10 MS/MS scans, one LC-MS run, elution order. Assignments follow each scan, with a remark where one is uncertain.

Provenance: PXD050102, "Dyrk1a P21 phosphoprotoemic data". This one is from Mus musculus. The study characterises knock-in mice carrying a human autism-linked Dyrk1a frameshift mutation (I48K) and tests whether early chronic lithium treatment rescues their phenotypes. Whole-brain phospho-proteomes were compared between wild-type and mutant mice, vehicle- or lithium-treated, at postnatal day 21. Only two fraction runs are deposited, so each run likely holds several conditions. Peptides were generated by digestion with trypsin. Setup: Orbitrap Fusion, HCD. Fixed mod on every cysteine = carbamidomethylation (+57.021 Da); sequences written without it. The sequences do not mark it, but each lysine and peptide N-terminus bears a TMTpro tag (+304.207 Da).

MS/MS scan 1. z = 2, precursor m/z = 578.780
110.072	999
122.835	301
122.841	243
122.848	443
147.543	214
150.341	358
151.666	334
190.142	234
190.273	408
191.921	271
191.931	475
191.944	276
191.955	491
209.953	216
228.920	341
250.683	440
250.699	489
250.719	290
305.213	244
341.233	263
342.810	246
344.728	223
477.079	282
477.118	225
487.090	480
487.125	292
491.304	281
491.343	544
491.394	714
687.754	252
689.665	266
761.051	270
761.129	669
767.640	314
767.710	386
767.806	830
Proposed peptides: no peptide assigned

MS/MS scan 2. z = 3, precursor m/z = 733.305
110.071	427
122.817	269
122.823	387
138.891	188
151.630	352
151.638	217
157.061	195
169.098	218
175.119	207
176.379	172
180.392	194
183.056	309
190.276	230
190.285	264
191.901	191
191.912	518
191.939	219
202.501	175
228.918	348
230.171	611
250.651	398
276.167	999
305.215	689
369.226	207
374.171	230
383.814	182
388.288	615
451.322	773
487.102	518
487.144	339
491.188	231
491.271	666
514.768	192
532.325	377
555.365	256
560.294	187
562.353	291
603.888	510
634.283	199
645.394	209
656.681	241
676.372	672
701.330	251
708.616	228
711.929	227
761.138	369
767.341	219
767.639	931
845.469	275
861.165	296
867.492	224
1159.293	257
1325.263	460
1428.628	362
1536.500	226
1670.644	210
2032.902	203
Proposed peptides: unknown

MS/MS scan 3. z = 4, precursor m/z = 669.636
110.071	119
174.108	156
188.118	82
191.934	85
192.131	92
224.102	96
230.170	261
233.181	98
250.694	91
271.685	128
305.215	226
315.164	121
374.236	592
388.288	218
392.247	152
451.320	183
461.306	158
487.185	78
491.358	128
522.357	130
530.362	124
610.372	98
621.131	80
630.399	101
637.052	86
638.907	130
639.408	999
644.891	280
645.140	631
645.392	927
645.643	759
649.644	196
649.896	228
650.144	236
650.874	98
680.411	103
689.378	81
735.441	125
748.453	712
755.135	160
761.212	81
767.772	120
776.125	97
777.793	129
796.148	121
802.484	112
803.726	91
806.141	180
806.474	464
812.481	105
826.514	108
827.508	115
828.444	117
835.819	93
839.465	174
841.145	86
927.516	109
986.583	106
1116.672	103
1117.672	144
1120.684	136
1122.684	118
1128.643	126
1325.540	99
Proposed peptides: unidentified

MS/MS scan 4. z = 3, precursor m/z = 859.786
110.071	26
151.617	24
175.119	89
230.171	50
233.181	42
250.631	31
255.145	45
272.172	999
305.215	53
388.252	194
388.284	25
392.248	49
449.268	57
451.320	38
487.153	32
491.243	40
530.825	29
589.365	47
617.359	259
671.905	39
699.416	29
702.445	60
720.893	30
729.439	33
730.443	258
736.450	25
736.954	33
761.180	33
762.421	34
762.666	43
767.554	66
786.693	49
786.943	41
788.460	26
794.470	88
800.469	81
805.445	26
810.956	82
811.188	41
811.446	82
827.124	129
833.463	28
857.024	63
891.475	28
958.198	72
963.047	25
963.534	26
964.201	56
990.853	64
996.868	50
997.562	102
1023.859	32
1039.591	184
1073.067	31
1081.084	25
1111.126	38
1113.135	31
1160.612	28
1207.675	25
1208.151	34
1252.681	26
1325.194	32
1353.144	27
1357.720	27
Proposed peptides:
1. T(+79.97)PS(+79.97)DGALKPTAAPAVLGSR	90%
Matched peaks:
ion	m/z
y11	1039.591
precursor-H3PO4^3	827.124
y1	175.119
y15^2	857.024
whole tag	305.215
y12^2 isotope	736.954
b8-H3PO4^2	720.893
y7	699.416
y12^2	736.450

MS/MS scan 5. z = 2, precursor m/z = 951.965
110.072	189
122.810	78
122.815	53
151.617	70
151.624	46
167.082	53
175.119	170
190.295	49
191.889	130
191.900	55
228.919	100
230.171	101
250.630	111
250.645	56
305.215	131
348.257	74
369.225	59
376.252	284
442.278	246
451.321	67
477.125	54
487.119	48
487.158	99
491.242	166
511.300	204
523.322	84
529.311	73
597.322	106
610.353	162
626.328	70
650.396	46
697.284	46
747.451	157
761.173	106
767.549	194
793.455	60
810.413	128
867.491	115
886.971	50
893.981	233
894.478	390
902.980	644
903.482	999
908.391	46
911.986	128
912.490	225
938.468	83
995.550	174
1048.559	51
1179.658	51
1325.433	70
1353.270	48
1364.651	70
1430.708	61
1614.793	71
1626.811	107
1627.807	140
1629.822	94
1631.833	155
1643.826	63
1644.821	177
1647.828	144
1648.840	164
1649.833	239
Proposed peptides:
1. AFSQS(+79.97)MNLTVHQR	60%
Matched peaks:
ion	m/z
precursor-H3PO4^2 isotope	903.482
precursor-H3PO4^2	902.980
b1	376.252
immonium H	110.072
y1	175.119
b3	610.353
whole tag	305.215
y7	867.491
b2	523.322
b6-H3PO4	938.468
a1	348.257

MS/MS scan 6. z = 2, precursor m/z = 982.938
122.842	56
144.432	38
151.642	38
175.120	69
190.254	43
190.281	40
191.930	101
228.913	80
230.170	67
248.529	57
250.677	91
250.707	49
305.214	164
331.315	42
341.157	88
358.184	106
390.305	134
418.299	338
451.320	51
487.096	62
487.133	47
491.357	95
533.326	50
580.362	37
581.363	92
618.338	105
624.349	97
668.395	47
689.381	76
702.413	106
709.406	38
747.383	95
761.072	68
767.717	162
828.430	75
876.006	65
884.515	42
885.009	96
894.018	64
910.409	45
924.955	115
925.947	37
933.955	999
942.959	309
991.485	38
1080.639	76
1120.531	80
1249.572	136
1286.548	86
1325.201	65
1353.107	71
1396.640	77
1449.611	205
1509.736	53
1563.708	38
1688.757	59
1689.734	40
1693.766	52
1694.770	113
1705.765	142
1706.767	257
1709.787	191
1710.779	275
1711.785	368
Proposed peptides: no confident match

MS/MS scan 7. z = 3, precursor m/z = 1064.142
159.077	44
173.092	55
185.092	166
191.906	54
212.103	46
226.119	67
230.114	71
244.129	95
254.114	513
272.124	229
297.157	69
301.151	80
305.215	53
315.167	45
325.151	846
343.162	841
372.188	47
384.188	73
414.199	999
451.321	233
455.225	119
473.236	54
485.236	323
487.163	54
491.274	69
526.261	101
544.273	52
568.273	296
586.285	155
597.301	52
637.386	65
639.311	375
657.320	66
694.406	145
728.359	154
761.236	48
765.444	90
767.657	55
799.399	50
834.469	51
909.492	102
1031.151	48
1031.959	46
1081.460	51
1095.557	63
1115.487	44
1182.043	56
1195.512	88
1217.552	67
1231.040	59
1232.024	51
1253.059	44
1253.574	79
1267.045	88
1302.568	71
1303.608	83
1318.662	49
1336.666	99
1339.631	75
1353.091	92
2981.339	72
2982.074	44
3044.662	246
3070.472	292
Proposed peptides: unidentified

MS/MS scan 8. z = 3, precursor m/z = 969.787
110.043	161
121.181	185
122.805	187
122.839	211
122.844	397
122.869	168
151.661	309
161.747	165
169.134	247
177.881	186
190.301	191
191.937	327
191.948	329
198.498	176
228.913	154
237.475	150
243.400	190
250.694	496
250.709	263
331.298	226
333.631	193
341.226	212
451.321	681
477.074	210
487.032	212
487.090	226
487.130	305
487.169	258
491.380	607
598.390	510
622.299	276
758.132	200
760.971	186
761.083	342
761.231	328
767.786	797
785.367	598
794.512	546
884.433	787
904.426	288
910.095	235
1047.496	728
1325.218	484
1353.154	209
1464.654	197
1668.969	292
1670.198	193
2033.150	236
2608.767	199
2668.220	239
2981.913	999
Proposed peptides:
1. DSDYVYPS(+79.97)LESDEDNPVFK	55%
2. DSDYVYPSLES(+79.97)DEDNPVFK	35%
Matched peaks for the first candidate:
ion	m/z
b5	884.433
b6	1047.496
y1	451.321
b4	785.367
y4	794.512
y2	598.390
b3	622.299

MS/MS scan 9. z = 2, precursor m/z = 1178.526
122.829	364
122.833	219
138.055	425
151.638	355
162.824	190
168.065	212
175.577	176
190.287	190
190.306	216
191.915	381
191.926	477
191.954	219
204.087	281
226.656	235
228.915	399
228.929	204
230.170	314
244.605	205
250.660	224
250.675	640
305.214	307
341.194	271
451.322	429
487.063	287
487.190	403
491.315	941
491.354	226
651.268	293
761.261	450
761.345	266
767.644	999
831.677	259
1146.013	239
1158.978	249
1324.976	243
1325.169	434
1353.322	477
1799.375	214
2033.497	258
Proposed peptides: no peptide assigned

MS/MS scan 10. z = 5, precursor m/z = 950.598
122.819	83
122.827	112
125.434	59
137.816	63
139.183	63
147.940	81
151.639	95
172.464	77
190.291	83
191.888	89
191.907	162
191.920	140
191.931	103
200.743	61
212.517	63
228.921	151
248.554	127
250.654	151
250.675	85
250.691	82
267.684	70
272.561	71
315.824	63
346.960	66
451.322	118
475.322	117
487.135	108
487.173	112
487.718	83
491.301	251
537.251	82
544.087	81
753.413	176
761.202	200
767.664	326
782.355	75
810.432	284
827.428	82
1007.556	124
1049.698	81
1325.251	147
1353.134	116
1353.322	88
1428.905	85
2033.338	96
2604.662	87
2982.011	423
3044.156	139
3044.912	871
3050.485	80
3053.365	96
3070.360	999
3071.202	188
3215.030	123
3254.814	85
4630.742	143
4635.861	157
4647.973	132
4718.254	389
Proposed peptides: unknown